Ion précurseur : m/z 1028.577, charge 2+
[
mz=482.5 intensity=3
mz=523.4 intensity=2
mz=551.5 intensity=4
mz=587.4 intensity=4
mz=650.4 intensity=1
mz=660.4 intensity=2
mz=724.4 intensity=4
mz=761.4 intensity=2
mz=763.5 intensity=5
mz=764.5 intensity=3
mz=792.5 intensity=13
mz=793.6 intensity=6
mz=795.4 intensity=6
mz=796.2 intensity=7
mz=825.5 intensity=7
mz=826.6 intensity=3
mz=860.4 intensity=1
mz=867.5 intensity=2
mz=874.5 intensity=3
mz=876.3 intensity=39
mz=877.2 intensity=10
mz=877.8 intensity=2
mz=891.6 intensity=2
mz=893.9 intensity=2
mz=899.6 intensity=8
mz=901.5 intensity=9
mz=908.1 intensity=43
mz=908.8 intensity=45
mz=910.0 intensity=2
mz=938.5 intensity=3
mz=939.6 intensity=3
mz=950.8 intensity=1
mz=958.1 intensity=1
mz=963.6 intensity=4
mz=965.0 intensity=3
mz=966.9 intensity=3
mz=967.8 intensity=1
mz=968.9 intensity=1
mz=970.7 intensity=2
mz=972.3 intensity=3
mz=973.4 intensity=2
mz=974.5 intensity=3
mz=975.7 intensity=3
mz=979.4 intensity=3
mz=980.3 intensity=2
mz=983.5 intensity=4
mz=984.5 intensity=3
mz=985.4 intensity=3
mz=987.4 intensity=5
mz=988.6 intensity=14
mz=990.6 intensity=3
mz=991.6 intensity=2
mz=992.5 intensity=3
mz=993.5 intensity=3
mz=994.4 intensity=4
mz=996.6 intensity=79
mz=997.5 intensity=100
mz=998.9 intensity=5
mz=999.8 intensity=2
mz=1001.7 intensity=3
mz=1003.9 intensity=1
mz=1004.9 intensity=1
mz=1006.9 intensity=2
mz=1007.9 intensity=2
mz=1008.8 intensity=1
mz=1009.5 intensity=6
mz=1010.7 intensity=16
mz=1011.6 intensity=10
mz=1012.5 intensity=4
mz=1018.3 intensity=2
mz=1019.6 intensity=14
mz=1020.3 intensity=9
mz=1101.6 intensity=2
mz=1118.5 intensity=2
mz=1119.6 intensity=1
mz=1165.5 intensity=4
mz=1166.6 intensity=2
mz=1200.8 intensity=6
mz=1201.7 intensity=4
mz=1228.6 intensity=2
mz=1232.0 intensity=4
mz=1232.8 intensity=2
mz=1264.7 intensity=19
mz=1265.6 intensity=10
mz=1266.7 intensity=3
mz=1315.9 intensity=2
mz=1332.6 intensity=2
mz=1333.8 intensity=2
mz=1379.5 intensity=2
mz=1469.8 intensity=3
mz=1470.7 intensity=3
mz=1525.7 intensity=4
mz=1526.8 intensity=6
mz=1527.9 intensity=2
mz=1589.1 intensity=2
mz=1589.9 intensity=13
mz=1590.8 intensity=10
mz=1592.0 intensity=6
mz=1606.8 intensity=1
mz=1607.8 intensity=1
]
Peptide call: LKPKPIDVQVITHHM(ox)QR
Confidence: 0.99
Calculated monoisotopic mass: 2055.1411 Da; Bond coverage: 8 of 16; Source protein: Actin-related protein 3 (Actr3, Q99JY9); Location: 358-374; Protein's organism: Mus musculus; Precursor neutral mass: 2055.139 Da; Residues whose order the peaks leave open: L1-K2, P3-K4, P5-D7, Q9-V10, H14-R17
Explained peaks:
587.4 y4
724.4 y5
825.5 y6
938.5 y7
1165.5 y9
1264.7 y10
1589.9 y13
908.1 y15²⁺
792.5 b7
1469.8 b13
660.4 b6-NH3
874.5 b8-NH3
1001.7 b9-H2O
793.6 b7 isotope
826.6 y6 isotope
1166.6 y9 isotope
1265.6 y10 isotope
1470.7 b13 isotope
1590.8 y13 isotope

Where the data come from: Origin (species): Mus musculus. Conditions of this sample: run type: fraction series; material: bone marrow-derived macrophage conditioned medium; medium: serum-free medium; time: 24 hours culture; extract: SDS-PAGE gel slices, in-gel trypsin digest. Proteins were digested with trypsin. The instrument was LTQ Orbitrap. Expect fragment mass errors of up to 0.5 m/z.